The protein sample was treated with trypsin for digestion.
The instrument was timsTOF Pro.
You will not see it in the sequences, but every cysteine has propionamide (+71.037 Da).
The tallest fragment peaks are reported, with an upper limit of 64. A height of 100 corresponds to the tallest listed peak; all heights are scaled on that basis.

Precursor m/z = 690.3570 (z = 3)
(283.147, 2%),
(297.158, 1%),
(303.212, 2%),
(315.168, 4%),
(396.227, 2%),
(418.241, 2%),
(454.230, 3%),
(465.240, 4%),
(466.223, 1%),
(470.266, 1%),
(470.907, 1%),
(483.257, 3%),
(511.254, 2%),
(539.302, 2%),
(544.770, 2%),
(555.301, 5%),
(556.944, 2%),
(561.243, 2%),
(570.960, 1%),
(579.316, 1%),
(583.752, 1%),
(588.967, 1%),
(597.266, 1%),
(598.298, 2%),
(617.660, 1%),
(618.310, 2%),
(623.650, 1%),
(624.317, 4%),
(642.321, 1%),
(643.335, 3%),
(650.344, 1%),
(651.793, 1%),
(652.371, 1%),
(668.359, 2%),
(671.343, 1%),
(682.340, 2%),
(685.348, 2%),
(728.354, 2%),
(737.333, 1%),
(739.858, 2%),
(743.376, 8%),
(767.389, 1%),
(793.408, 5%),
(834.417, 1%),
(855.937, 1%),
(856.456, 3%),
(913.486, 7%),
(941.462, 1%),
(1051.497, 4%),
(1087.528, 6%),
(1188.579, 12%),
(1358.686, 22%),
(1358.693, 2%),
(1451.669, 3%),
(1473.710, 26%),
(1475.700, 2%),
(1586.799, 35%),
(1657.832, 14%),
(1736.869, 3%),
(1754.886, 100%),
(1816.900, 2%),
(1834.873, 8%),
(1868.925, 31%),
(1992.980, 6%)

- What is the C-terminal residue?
  Residue: arginine (R).

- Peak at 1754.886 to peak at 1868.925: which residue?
  The gap comes to 114.039. The residue that fits is asparagine (N), residue mass 114.043.

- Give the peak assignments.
  303.212 = y2 +KR; 418.241 = y3 +D; 555.301 = y4 +H; 743.376 = y6 +TS; 856.456 = y7 +L; 913.486 = y8 +G; 1087.528 = y9 +C; 1188.579 = y10 +T; 1358.686 = y12 +GL; 1473.710 = y13 +D; 1586.799 = y14 +L; 1657.832 = y15 +A; 1754.886 = y16 +P; 1868.925 = y17 +N; 623.650 = y17^3+; 315.168 = b3 +SLN; 483.257 = b5 +PA; 624.317 = y5-H2O; 728.354 = y13-H2O^2+; 1736.869 = y16-H2O; 297.158 = b3-H2O; 465.240 = b5-H2O; 579.316 = b6-NH3; 396.227 = int. LNPA; 454.230 = int. PALDG

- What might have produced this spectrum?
  SLNPALDGLTCGLTSHDKR (0.99)